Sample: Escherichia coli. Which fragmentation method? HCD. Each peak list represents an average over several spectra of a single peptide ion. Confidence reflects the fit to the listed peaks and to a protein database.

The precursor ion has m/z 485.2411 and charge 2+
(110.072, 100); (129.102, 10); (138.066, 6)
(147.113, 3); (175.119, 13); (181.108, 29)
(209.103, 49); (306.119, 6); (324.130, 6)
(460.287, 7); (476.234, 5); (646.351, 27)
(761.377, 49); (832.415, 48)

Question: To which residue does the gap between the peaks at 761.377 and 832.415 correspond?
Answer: Taking the difference yields 71.038, in agreement with alanine (A), residue mass 71.037.

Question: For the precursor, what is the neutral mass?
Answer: The m/z less the proton mass (1.00728), all multiplied by 2, is 968.468 Da.

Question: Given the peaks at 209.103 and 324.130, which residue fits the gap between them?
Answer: The match is asparagine (N) with deamidation: gap 115.027, residue mass 115.027.

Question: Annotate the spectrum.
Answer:
imm H 110.072
y1+ 175.119
a2+ 181.108
b2+ 209.103
b3-H2O+ 306.119
b3+ 324.130
y4+ 460.287
precursor-H2O++ 476.234
y6+ 646.351
y7+ 761.377
y8+ 832.415

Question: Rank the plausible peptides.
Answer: HAN[Deamidated]GEIATR
How sure: 99%